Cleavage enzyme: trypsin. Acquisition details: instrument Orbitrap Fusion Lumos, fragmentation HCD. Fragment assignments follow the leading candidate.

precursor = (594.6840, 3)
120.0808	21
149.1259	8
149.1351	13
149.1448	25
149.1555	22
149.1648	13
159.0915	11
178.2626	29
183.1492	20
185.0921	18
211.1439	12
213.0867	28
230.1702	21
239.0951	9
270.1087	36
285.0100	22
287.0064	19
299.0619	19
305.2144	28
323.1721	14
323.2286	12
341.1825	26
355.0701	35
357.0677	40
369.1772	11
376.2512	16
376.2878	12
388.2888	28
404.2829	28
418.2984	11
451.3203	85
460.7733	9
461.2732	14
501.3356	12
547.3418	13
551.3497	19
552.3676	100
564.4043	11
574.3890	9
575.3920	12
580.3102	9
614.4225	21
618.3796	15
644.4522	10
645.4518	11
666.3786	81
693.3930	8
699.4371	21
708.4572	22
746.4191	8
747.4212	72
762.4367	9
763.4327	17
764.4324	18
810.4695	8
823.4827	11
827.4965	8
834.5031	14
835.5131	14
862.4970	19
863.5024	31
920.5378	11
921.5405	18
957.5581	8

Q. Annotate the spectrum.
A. 451.3203 [y1 +K(tmtpro)]; 552.3676 [y2 +T]; 708.4572 [y4 +GV]; 823.4827 [y5 +D]; 920.5378 [y6 +P]; 460.7733 [y6++]; 404.2829 [b1 +(tmtpro)-V]; 551.3497 [b2 +F]; 666.3786 [b3 +D]; 763.4327 [b4 +P]; 862.4970 [b5 +V]; 376.2878 [a1]; 834.5031 [a5]; 270.1087 [int PDG]; 369.1772 [int VPDG]; 120.0808 [imm(F)]; 305.2144 [cleaved tag]; 835.5131 [a5 iso1]

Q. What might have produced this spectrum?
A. (tmtpro)-VFDPVPDGVTK(tmtpro)
Probability correct: 99%
Alternatives: none close
Looks chimeric with: (tmtpro)-IEAEPIQFTK(tmtpro)/3 at m/z 595.36, with 547.3418 [b2]; 618.3796 [b3]; 699.4371 [y3]; 747.4212 [b4]; 827.4965 [y4]; 957.5581 [b6]